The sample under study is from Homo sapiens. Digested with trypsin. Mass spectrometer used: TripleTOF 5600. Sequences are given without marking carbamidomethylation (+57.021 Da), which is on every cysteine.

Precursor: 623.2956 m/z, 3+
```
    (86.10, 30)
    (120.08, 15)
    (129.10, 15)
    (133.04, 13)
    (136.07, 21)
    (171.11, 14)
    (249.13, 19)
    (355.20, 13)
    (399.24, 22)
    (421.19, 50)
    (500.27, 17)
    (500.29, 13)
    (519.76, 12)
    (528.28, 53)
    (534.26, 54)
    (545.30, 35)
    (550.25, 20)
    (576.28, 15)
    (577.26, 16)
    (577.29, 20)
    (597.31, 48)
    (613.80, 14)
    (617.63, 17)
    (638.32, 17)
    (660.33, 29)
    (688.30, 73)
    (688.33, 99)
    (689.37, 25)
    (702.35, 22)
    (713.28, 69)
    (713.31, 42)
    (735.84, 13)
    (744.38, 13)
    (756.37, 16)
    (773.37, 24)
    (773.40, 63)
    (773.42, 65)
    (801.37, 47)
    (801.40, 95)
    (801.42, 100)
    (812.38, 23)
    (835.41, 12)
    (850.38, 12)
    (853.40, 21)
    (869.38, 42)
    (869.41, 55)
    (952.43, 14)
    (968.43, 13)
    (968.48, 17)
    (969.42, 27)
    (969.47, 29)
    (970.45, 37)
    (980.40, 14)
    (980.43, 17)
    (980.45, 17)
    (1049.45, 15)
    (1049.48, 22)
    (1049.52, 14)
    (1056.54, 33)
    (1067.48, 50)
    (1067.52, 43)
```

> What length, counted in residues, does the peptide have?
The peptide has 15 residues.

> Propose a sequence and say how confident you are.
* RLEECLPTGVYECNK (0.99)

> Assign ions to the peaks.
y3 at 421.19; y5 at 713.28; y6 at 812.38; y7 at 869.38; y8 at 970.45; y9 at 1067.48; y9++ at 534.26; b3 at 399.24; b4 at 528.28; b5 at 688.30; b6 at 801.40; b9 at 1056.54; y8-H2O at 952.43; y9-H2O at 1049.48; b9-H2O++ at 519.76; a4 at 500.29; prec-NH3+++ at 617.63; internal PTGV at 355.20; imm. L/I at 86.10; imm. C(cam) at 133.04; imm. Y at 136.07

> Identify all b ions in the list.
b3, b4, b5, b6 and b9.

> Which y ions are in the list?
y3, y5, y6, y7, y8 and y9.

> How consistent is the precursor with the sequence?
That is an error of +2.4 ppm, since the calculated m/z is 623.2941.